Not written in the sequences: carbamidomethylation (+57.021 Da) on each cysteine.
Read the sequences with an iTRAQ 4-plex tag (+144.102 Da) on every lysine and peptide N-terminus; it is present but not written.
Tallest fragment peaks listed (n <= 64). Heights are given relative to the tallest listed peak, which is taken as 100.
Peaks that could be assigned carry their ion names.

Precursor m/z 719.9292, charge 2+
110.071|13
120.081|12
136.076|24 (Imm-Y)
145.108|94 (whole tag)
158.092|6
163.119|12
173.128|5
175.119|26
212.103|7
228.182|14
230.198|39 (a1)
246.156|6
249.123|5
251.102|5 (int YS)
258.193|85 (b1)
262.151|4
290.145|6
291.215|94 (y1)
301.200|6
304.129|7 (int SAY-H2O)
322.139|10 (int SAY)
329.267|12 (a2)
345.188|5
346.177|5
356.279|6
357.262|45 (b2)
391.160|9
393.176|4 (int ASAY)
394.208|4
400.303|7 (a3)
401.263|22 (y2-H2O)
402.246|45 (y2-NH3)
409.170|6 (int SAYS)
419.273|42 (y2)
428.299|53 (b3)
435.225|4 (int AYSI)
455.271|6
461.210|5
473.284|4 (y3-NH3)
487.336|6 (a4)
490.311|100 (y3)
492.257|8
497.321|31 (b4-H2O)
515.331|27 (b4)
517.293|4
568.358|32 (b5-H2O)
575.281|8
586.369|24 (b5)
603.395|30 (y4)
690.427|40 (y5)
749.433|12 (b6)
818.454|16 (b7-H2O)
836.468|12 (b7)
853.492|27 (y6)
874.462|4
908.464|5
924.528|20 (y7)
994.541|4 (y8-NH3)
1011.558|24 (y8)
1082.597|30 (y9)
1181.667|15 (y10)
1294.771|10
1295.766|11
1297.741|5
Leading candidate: LVASAYSIAQK, 99%
Theoretical neutral mass: 1437.8435 Da | Precursor error: +0.2 ppm | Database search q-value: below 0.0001 | Protein: 3'(2'),5'-bisphosphate nucleotidase 1 (Bpnt1, Q9Z0S1) | Protein's organism: Mus musculus | Observed mass: 1437.844 Da

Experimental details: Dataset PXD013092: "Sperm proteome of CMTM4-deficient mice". Derived from Mus musculus. Recorded for this sample: material: sperm; itraq mix: Cmtm4 knockout and wild type. For digestion, trypsin was used. Mass spectrometer: Q Exactive.